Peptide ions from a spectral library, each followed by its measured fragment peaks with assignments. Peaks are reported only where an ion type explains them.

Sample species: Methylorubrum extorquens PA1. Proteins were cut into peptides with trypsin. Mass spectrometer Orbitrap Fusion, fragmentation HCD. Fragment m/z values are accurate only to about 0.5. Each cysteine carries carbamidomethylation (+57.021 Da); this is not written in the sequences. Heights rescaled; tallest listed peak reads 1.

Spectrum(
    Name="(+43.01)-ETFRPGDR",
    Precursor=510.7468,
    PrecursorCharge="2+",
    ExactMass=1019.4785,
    mz_values=[120.05, 145.10, 157.15, 173.04, 175.09, 256.08, 274.11, 424.88, 427.20, 444.21, 501.62, 560.29, 577.33, 583.28, 674.43, 731.41, 829.41, 831.51, 832.33, 846.44, 847.56],
    intensity_values=[0.16, 0.09, 0.14, 0.27, 1.00, 0.12, 0.06, 0.88, 0.10, 0.64, 0.17, 0.08, 0.21, 0.19, 0.08, 0.10, 0.12, 0.12, 0.07, 0.59, 0.13],
    ion=["F immonium", "a1", "y1-H2O", "b1", "y1", "b2-H2O", "b2", "y7²⁺", "y4-NH3", "y4", "precursor-H2O²⁺", "b4-NH3", "b4", "y5-NH3", "b5", "b6", "b7-NH3", "y7-NH3", "y7-NH3 iso1", "b7", "b7 iso1"]
)
How sure: 85%

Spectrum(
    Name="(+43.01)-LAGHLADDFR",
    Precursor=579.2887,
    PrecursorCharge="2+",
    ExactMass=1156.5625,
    mz_values=[110.22, 129.14, 157.04, 175.15, 228.19, 305.15, 322.12, 394.26, 422.25, 437.25, 501.42, 535.40, 552.36, 606.36, 623.26, 624.31, 736.36, 737.42, 873.52, 930.56],
    intensity_values=[0.12, 0.08, 0.10, 0.05, 0.10, 0.05, 1.00, 0.08, 0.16, 0.34, 0.23, 0.09, 0.12, 0.06, 0.28, 0.10, 0.48, 0.09, 0.07, 0.13],
    ion=["H immonium", "a1", "b1", "y1", "b2", "y2-NH3", "y2", "a4", "b4", "y3", "y9²⁺", "b5", "y4", "b6", "y5", "y5 iso1", "y6", "y6 iso1", "y7", "y8"]
)
How sure: 90%